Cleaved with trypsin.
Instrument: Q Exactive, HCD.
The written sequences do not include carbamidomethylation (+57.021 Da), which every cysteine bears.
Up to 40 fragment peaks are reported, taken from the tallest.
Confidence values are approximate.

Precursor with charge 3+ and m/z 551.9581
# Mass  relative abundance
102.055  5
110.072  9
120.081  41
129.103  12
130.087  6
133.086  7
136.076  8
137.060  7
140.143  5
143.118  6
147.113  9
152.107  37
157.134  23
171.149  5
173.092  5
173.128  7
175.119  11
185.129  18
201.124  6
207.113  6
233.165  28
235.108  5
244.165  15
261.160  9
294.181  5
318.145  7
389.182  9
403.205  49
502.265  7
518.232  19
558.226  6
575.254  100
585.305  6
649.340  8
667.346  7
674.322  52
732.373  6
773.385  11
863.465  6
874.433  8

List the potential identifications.
IFSFTALTVVGDGNGR [99%]

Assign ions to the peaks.
175.119 [y1]; 403.205 [y4]; 518.232 [y5]; 575.254 [y6]; 674.322 [y7]; 773.385 [y8]; 874.433 [y9]; 261.160 [b2]; 667.346 [b6]; 558.226 [y6-NH3]; 649.340 [b6-H2O]; 863.465 [b8-H2O]; 233.165 [a2]; 157.134 [int. AL-CO]; 173.092 [int. TA]; 173.128 [int. TV-CO]; 185.129 [int. AL]; 201.124 [int. TV]; 207.113 [int. FS-CO]; 235.108 [int. FS]; 120.081 [F immonium]

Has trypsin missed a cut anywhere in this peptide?
It has none.

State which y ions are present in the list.
y1, y4, y5, y6, y7, y8 and y9.